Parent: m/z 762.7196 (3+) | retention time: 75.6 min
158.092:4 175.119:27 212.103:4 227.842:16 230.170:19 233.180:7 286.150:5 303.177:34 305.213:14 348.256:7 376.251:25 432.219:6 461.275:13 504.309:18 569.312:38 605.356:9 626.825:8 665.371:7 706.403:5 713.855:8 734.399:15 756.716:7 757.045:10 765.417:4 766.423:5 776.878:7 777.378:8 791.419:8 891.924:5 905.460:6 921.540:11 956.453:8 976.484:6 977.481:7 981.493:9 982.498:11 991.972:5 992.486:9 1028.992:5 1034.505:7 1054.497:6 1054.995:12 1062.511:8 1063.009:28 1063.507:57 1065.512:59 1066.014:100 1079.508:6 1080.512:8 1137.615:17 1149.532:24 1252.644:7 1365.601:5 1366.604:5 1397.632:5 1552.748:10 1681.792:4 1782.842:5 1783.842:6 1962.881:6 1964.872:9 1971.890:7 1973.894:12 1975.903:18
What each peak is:
* 175.12 = y1 +R
* 303.18 = y2 +Q
* 432.22 = y3 +E
* 921.54 = y5 +GK[TMTpro]
* 461.28 = y5++
* 1137.62 = y7 +SE
* 569.31 = y7++
* 1252.64 = y8 +D
* 626.83 = y8++
* 1552.75 = y11 +GNE
* 776.88 = y11++
* 1681.79 = y12 +E
* 1782.84 = y13 +T
* 891.92 = y13++
* 376.25 = b1 +[TMTpro]-A
* 504.31 = b2 +Q
* 605.36 = b3 +T
* 734.40 = b4 +E
* 791.42 = b5 +G
* 905.46 = b6 +N
* 1034.51 = b7 +E
* 1149.53 = b8 +D
* 1365.60 = b10 +SE
* 992.49 = b13++ +GK[TMTpro]E
* 158.09 = y1-NH3
* 286.15 = y2-NH3
* 348.26 = a1
* 706.40 = a4
* 756.72 = precursor-H2O+++
* 757.05 = precursor-NH3+++
* 305.21 = cleaved tag
* 777.38 = y11++ iso1
* 1366.60 = b10 iso1
* 1783.84 = y13 iso1
Best hit: [TMTpro]-AQTEGNEDSEGK[TMTpro]EQR
Estimated probability: 99%
Lower-ranked matches: none
Mods: a TMTpro tag on the N-terminus and a TMTpro tag on K12
Molecular formula: C80[13C]14H154N24[15N]4O37
Monoisotopic mass: 2285.1381 Da
Precursor mass error: -0.5 ppm
Intensity explained: 46%
Bonds covered: 12 of 14
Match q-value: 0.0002
From protein: StAR-related lipid transfer protein 7, mitochondrial (STARD7, Q9NQZ5)
Residues: 126-140
Residues the ladder does not order: S9-E10, G11-K12

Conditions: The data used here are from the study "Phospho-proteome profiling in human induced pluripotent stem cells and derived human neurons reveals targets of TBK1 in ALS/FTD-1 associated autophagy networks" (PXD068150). Source species: Homo sapiens. Protein digestion was performed with trypsin. Peptides were fragmented with HCD.